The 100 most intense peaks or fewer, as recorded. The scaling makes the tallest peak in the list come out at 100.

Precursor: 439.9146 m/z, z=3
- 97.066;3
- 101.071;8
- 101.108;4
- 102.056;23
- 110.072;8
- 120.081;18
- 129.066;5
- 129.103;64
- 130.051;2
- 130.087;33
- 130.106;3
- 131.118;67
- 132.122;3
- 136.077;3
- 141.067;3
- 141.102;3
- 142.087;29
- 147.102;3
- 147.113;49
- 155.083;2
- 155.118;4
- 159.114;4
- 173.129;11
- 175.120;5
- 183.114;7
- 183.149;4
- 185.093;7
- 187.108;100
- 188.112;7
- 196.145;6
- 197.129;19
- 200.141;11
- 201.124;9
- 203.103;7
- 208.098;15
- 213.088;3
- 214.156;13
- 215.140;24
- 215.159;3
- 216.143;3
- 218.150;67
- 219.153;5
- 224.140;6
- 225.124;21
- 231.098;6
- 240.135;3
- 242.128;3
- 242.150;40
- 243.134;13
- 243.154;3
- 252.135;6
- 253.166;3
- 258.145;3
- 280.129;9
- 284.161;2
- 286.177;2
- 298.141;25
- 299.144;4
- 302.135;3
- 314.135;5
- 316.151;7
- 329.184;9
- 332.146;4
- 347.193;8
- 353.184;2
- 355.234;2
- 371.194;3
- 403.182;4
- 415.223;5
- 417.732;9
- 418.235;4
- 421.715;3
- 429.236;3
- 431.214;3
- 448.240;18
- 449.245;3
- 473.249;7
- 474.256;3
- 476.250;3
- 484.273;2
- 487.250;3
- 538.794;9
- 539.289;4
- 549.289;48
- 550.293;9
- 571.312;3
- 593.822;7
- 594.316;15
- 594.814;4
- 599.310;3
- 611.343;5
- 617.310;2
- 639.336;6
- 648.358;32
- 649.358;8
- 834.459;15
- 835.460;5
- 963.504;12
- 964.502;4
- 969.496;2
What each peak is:
| m/z | ion |
|---|---|
| 147.11 | y1 +K |
| 218.15 | y2 +A |
| 347.19 | y3 +E |
| 448.24 | y4 +T |
| 549.29 | y5 +T |
| 648.36 | y6 +V |
| 834.46 | y7 +K(+58.01) |
| 417.73 | y7++ |
| 963.50 | y8 +E |
| 538.79 | y9++ +L |
| 242.15 | b2 +LQ |
| 355.23 | b3 +L |
| 484.27 | b4 +E |
| 129.10 | y1-H2O |
| 130.09 | y1-NH3 |
| 200.14 | y2-H2O |
| 201.12 | y2-NH3 |
| 329.18 | y3-H2O |
| 431.21 | y4-NH3 |
| 473.25 | y8-H2O++ |
| 593.82 | y10-H2O++ |
| 594.32 | y10-NH3++ |
| 224.14 | b2-H2O |
| 225.12 | b2-NH3 |
| 214.16 | a2 |
| 185.09 | int(TT-H2O) |
| 203.10 | int(TT) |
| 213.09 | int(TE-H2O) |
| 215.14 | int(LE-CO) |
| 231.10 | int(TE) |
| 243.13 | int(LE) |
| 286.18 | int(K(+58.01)V) |
| 298.14 | int(EK(+58.01)-H2O) |
| 302.14 | int(TEA) |
| 314.14 | int(TTE-H2O) |
| 316.15 | int(EK(+58.01)) |
| 332.15 | int(TTE) |
| 353.18 | int(QLE-H2O) |
| 371.19 | int(QLE) |
| 403.18 | int(TTEA) |
| 429.24 | int(LEK(+58.01)) |
| 101.07 | imm(Q) |
| 101.11 | imm(K) |
| 102.06 | imm(E) |
| 130.11 | y1-H2O iso1 |
| 215.16 | a2 iso1 |
| 216.14 | int(LE-CO) iso1 |
| 219.15 | y2 iso1 |
| 243.15 | b2 iso1 |
| 299.14 | int(EK(+58.01)-H2O) iso1 |
| 418.24 | y7++ iso1 |
| 449.25 | y4 iso1 |
| 550.29 | y5 iso1 |
| 594.81 | y10-NH3++ iso1 |
| 649.36 | y6 iso1 |
| 835.46 | y7 iso1 |
| 964.50 | y8 iso1 |
Proposed peptide: LQLEK(+58.01)VTTEAK
P(correct): 75%
Neutral mass: 1316.722 Da

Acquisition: Sampled organism(s): Homo sapiens. Digestion of the proteins employed trypsin. Acquired on Orbitrap Fusion with HCD.